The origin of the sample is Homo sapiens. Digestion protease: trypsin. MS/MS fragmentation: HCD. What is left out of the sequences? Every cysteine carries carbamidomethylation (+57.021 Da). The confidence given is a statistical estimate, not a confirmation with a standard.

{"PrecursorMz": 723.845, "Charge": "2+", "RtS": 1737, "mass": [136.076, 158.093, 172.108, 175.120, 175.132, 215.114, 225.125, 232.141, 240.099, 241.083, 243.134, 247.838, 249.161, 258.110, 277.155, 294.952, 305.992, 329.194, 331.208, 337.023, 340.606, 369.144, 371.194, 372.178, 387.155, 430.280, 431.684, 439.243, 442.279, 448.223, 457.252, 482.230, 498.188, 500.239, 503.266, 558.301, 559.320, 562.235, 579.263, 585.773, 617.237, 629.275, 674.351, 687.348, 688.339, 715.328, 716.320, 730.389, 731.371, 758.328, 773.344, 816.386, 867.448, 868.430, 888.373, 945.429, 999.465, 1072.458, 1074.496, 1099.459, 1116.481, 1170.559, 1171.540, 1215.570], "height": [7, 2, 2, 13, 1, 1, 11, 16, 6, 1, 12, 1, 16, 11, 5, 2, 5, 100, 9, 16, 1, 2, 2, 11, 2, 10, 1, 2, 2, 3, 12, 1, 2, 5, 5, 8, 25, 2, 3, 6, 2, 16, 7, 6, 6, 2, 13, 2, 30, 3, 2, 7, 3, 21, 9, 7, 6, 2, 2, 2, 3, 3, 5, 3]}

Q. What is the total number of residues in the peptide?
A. Length: 13 residues.

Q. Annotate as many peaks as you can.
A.
ion	m/z
y1	175.120
y2	232.141
y3	331.208
y4	430.280
y5	559.320
y6	674.351
y7	731.371
y8	868.430
y9	999.465
y9++	500.239
y11++	585.773
b2	277.155
b4	448.223
b5	579.263
b6	716.320
b7	773.344
b8	888.373
b10	1116.481
y1-NH3	158.093
y2-NH3	215.114
b5-NH3	562.235
b10-NH3	1099.459
a2	249.161
prec-NH3++	715.328
Y immonium	136.076

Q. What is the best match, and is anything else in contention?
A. {"YIGNMHGN(deam)EVVGR": "99%"}

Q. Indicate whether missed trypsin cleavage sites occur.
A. No missed cleavages.